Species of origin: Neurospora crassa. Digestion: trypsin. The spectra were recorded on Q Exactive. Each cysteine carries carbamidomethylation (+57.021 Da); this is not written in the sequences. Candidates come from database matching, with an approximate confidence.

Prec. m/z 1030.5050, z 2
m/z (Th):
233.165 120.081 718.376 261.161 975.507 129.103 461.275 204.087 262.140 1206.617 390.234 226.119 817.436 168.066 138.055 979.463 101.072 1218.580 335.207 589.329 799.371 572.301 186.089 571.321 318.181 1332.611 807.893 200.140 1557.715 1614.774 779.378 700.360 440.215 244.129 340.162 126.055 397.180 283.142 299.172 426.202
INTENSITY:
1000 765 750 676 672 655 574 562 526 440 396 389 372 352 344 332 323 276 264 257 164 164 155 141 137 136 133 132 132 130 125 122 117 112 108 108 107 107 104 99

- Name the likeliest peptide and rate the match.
  FLGQGPQNNESAVEQAKDK
Match confidence: 99%

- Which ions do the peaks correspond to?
  101.072 -> Q immonium | 120.081 -> F immonium | 129.103 -> y1-18 | 186.089 -> int(GQ) | 200.140 -> int(AK) | 226.119 -> int(PQ) | 233.165 -> a2 | 244.129 -> y2-18 | 261.161 -> b2 | 262.140 -> y2 | 283.142 -> int(QGP) | 299.172 -> int(LGQ) | 318.181 -> b3 | 340.162 -> int(PQN) | 390.234 -> y3 | 397.180 -> int(GPQN) | 461.275 -> y4 | 571.321 -> y5-18 | 572.301 -> y5-17 | 589.329 -> y5 | 700.360 -> y6-18 | 718.376 -> y6 | 779.378 -> y14^2 | 799.371 -> y15-17^2 | 807.893 -> y15^2 | 817.436 -> y7 | 975.507 -> y9 | 1218.580 -> y11 | 1614.774 -> y15

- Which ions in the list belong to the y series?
  y2, y3, y4, y5, y6, y7, y9, y11, y14 and y15.

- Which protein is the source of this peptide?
  Uncharacterized protein (NCU07287, Q7S980), residues 171 to 189.

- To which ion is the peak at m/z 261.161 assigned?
  The peak at m/z 261.161 is assigned to b2, which represents the first 2 residues (FL), charge 1+.

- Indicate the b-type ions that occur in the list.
  b2 and b3.